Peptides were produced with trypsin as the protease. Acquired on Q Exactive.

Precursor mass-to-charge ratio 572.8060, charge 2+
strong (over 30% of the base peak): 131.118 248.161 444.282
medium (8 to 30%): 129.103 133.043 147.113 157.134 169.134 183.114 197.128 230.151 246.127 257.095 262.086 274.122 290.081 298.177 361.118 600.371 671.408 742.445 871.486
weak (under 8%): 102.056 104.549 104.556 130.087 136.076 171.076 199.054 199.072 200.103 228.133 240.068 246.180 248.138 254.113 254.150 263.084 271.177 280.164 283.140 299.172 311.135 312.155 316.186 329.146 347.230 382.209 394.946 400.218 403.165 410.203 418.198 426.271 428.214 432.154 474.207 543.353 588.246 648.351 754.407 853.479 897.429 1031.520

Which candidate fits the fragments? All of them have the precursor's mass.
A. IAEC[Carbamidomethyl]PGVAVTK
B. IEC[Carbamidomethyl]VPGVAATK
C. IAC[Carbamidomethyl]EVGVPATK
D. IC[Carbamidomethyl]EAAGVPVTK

Select D (IC[Carbamidomethyl]EAAGVPVTK). The b and y ion matches total 6 for A, 5 for B, 5 for C and 13 for D.

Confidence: 99%
Interpreted peaks: {"102.056": "E immonium", "129.103": "y1-H2O", "130.087": "y1-NH3", "133.043": "C(cam) immonium", "147.113": "y1", "169.134": "internal-VP-CO", "197.128": "internal-VP", "200.103": "internal-AAG", "228.133": "internal-AGV", "230.151": "y2-H2O", "246.127": "a2", "248.161": "y2", "254.150": "internal-GVP", "262.086": "internal-C[Carbamidomethyl]E-CO", "274.122": "b2", "280.164": "internal-PVT-H2O", "290.081": "internal-C[Carbamidomethyl]E", "298.177": "internal-PVT", "299.172": "internal-AAGV", "329.146": "internal-EAAG", "347.230": "y3", "361.118": "internal-C[Carbamidomethyl]EA", "403.165": "b3", "426.271": "y4-H2O", "432.154": "internal-C[Carbamidomethyl]EAA", "444.282": "y4", "474.207": "b4", "543.353": "y5", "600.371": "y6", "671.408": "y7", "742.445": "y8", "853.479": "y9-H2O", "871.486": "y9", "1031.520": "y10"}